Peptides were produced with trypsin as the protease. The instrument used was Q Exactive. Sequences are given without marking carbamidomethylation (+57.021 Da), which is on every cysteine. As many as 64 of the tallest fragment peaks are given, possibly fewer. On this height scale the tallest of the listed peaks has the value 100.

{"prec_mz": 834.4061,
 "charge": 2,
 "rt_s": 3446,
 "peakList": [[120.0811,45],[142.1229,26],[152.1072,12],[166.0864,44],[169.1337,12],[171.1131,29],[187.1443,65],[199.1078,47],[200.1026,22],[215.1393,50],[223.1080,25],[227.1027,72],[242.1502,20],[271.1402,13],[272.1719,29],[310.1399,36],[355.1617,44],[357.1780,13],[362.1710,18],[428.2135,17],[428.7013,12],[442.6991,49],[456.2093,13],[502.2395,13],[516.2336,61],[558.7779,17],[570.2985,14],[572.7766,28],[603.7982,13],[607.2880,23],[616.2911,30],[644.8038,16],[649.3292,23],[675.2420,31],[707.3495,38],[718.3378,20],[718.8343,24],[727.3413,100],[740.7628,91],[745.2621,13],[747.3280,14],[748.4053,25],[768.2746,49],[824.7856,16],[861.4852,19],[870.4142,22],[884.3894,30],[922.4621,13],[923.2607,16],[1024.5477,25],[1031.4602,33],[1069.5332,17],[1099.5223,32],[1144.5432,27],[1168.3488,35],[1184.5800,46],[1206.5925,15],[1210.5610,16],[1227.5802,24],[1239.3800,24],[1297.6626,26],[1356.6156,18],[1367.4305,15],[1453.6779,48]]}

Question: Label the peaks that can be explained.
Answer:
y1+ +F: 166.0864
y2+ +G: 223.1080
y3+ +S: 310.1399
y5+ +FL: 570.2985
y6+ +H: 707.3495
y7+ +Y: 870.4142
y9+ +TQ: 1099.5223
y10+ +Q: 1227.5802
y11+ +E: 1356.6156
y12+ +P: 1453.6779
y12++: 727.3413
b2+ +LT: 215.1393
y10-NH3+: 1210.5610
y12-H2O++: 718.3378
y12-NH3++: 718.8343
a2+: 187.1443
PEQ internal: 355.1617
TPEQ internal: 456.2093
PEQTQY internal: 747.3280
imm. F: 120.0811

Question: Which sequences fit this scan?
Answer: LTPEQTQYHFLSGF, probability 0.99

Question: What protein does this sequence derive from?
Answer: Phosphoenolpyruvate carboxykinase (ATP) (pckA, Q7NA45), residues 373 to 386.